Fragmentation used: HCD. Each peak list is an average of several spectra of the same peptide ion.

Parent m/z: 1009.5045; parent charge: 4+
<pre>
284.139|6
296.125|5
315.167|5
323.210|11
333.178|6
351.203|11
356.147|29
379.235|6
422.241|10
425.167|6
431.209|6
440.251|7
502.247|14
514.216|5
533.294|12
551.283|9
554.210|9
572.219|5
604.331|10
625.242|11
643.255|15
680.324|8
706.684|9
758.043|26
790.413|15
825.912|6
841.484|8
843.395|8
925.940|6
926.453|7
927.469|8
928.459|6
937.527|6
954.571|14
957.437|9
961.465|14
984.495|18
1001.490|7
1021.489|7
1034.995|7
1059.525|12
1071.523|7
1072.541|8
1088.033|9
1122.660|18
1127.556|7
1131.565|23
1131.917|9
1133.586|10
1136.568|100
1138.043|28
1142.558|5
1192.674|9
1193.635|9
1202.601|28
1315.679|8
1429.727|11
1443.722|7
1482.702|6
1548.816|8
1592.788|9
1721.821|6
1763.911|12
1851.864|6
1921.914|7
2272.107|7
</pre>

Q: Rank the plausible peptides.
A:
- ESPEEAPAPLKPWFAIPGPVAEEYNIAFGHWASLEGK, 0.99

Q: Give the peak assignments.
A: 284.139 int(PW) | 296.125 b3-H2O | 315.167 y3-H2O | 333.178 y3 | 351.203 int(PGPV) | 356.147 int(PEE) | 379.235 int(PAPL) | 422.241 int(PGPVA) | 425.167 b4-H2O | 431.209 int(PWF) | 502.247 int(PWFA) | 533.294 y5 | 551.283 int(PGPVAE) | 554.210 b5-H2O | 572.219 b5 | 604.331 y6 | 625.242 b6-H2O | 643.255 b6 | 706.684 y19³⁺ | 758.043 y21³⁺ | 790.413 y7 | 825.912 b15²⁺ | 925.940 y16²⁺ | 926.453 y16²⁺+i | 927.469 y8 | 928.459 y8+i | 961.465 y17²⁺ | 984.495 y9 | 1021.489 b10 | 1059.525 y19²⁺ | 1088.033 y20²⁺ | 1127.556 y21-H2O²⁺ | 1131.565 y10 | 1136.568 y21²⁺ | 1202.601 y11 | 1315.679 y12 | 1429.727 y13 | 1443.722 y26²⁺ | 1592.788 y14 | 1721.821 y15 | 1763.911 b16 | 1921.914 y17 | 2272.107 y21